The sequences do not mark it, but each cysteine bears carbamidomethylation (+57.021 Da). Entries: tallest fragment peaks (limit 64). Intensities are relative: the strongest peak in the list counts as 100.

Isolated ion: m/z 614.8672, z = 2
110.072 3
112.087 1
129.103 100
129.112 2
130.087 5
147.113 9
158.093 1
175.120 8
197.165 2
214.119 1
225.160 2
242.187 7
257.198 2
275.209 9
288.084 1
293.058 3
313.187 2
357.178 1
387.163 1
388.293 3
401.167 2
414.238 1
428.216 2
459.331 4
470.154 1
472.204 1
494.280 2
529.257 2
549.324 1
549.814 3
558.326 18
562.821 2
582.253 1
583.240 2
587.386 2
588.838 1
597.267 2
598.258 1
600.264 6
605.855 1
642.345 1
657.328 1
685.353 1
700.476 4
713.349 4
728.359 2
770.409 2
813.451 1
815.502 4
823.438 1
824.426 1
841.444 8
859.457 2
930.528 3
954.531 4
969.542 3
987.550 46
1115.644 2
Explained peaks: 147.113 is y1; 275.209 is y2; 388.293 is y3; 459.331 is y4; 587.386 is y5; 700.476 is y6; 815.502 is y7; 930.528 is y8; 987.550 is y9; 494.280 is y9++; 1115.644 is y10; 558.326 is y10++; 242.187 is b2; 414.238 is b4; 642.345 is b6; 770.409 is b7; 841.444 is b8; 954.531 is b9; 129.103 is y1-H2O; 130.087 is y1-NH3; 257.198 is y2-H2O; 969.542 is y9-H2O; 549.324 is y10-H2O++; 549.814 is y10-NH3++; 225.160 is b2-NH3; 823.438 is b8-H2O; 813.451 is a8; 288.084 is internal GDD; 313.187 is internal LQA; 357.178 is internal DLQ; 401.167 is internal GDDL; 428.216 is internal DLQA; 472.204 is internal DDLQ
Proposed peptide: LKGDDLQAIKK
Reliability: almost certain
Modifications: none
Mass error: +0.9 ppm
Explained intensity: 83%
Backbone bonds with an ion: 10 of 10
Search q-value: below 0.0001
Protein's organism: Homo sapiens

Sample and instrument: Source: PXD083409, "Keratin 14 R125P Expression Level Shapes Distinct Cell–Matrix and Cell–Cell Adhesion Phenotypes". Taxon: Homo sapiens. The sample: material: integrin adhesion complexes from keratinocytes; time: 72 h culture; extract: DTBP-crosslinked integrin adhesion complex isolation, in-gel trypsin digestion. Protease: trypsin. Data were collected on Q Exactive HF.